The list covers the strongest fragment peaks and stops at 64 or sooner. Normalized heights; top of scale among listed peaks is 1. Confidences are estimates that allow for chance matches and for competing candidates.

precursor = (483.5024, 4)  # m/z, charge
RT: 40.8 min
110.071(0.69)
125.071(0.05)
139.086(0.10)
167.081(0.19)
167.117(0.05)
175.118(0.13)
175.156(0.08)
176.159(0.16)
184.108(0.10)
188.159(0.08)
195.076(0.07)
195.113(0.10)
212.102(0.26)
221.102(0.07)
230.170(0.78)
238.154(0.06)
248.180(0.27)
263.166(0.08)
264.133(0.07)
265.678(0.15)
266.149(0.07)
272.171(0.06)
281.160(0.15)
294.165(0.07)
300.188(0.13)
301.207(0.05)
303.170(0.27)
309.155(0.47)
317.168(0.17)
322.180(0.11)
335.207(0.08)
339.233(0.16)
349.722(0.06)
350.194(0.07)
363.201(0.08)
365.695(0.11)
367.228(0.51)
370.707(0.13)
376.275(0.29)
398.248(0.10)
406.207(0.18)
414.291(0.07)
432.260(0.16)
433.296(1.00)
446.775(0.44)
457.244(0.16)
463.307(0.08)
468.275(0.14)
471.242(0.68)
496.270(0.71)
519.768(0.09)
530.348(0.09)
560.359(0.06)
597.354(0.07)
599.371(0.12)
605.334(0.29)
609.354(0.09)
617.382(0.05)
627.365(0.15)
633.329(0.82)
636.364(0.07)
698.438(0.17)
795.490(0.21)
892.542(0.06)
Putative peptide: [TMT6plex]-HEHPPNPPVS[Phospho]PGK[TMT6plex]
Estimated confidence: 0.99
Other candidates: none
Molecular formula: C78[13C]8H134N21[15N]2O25P | Monoisotopic mass: 1929.9868 Da | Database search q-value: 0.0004 | Organism: Homo sapiens | Order not fixed by the main ion series: P5-N6, P8-S10
Fragment annotation: 110.071 -> Imm-H | 167.117 -> int PP-28 | 184.108 -> int PN-28 | 195.113 -> int PP | 212.102 -> int PN | 230.170 -> tag ion | 265.678 -> y3^2+ | 300.188 -> y4-98^2+ | 309.155 -> int PPN | 317.168 -> b3^2+ | 339.233 -> a1 | 349.722 -> y5-98^2+ | 365.695 -> b4^2+ | 367.228 -> b1 | 376.275 -> y1 | 398.248 -> y6-98^2+ | 406.207 -> int PPNP | 433.296 -> y2 | 446.775 -> y7-98^2+ | 468.275 -> a2 | 471.242 -> b6^2+ | 496.270 -> b2 | 519.768 -> b7^2+ | 530.348 -> y3 | 599.371 -> y4-98 | 605.334 -> a3 | 633.329 -> b3 | 698.438 -> y5-98 | 795.490 -> y6-98 | 892.542 -> y7-98

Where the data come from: Sampled organism(s): Homo sapiens. Sample conditions: strain: KKU-213; material: biliary tract cancer cells; extract: IMAC phosphopeptide enrichment. Enzyme used for proteolysis: trypsin. Note that the instrument was Q Exactive.